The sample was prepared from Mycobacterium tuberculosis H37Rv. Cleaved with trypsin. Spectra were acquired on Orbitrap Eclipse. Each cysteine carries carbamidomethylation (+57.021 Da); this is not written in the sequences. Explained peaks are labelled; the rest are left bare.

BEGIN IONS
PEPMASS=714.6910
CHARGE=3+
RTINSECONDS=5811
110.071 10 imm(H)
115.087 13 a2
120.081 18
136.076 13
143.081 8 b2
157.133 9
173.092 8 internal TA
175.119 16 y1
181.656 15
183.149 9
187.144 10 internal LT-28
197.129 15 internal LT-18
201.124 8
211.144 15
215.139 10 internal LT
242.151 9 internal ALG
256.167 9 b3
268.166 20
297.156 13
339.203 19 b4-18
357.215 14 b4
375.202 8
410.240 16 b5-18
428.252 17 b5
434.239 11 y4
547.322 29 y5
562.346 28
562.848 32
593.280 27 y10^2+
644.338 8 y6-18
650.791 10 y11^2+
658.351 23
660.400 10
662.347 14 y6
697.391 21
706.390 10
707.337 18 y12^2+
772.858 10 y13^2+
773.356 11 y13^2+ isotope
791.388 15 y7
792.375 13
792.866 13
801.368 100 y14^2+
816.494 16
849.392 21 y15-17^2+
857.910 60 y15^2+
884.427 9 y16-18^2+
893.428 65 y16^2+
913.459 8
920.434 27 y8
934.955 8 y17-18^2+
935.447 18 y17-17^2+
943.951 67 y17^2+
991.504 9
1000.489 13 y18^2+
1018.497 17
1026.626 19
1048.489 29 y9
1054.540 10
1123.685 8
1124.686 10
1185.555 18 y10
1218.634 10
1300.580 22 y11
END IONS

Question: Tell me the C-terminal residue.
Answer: Residue: arginine (R).

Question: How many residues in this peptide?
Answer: 20 amino acid residues.

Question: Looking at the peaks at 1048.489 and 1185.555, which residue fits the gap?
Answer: Gap of 137.066 observed, consistent with residue mass 137.059 for histidine (H).

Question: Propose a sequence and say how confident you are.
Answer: AALTALGMLDHQEEDLTTGR
Reliability: 99%

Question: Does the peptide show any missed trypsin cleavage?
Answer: No missed cleavages.

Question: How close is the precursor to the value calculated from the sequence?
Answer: +4.1 ppm, based on a calculated m/z of 714.6880.

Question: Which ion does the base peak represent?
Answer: That's y14^2+ at m/z 801.368, in other words the last 14 residues (GMLDHQEEDLTTGR), charge 2+.